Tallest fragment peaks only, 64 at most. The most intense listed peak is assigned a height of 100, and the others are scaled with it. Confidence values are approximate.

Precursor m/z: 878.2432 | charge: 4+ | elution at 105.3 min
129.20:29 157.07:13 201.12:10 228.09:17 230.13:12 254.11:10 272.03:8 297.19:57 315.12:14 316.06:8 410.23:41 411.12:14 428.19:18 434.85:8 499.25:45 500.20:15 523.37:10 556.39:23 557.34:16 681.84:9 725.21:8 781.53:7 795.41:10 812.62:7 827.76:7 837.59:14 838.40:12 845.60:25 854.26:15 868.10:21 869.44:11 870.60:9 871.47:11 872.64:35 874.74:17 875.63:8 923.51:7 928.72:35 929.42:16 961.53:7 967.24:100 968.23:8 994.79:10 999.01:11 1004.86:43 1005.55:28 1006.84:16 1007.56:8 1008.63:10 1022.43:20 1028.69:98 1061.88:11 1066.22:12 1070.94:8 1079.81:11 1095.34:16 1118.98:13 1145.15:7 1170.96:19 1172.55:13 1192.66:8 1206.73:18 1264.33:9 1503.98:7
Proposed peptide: [+43.0058]-LASIALDGTDVASIKPLLKGPTLLAYSSDPVAAAK (confidence 90%)
Formula: C158H265N39O50
Theoretical neutral mass: 3508.9393 Da
Precursor mass error: +1.3 ppm
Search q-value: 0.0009
Source protein: Large ribosomal subunit protein uL10 (rplJ, A9W8N6)
Position in protein: 57-91
Species: Methylorubrum extorquens
Fragment assignments:
m/z 230.13: y5(2+)
m/z 556.39: y6
m/z 1008.63: y10
m/z 1192.66: y12
m/z 1503.98: y15
m/z 1006.84: y20(2+)
m/z 1070.94: y21(2+)
m/z 1170.96: y23(2+)
m/z 837.59: y25(3+)
m/z 928.72: y28(3+)
m/z 1028.69: y31(3+)
m/z 1066.22: y32(3+)
m/z 157.07: b1
m/z 228.09: b2
m/z 315.12: b3
m/z 428.19: b4
m/z 499.25: b5
m/z 201.12: y2-NH3
m/z 272.03: y3-NH3
m/z 297.19: b3-H2O
m/z 410.23: b4-H2O
m/z 129.20: a1 or y1-H2O
m/z 967.24: y29(3+) or b19-NH3(2+)
m/z 1118.98: y34(3+) or y22-NH3(2+)
m/z 411.12: b4-H2O M+1
m/z 500.20: b5 M+1

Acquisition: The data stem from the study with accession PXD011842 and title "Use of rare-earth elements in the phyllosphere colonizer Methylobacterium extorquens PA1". The sample was sourced from Methylorubrum extorquens PA1. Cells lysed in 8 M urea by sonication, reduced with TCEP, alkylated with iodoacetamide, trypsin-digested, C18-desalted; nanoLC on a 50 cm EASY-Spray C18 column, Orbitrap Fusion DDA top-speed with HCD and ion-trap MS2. Sample details: strain: PA1; material: bacterial cells. Proteins were cut into peptides with trypsin. Peptides were fragmented with HCD and the spectra were recorded on Orbitrap Fusion. Low-resolution MS/MS; allow 0.5 m/z on fragment masses.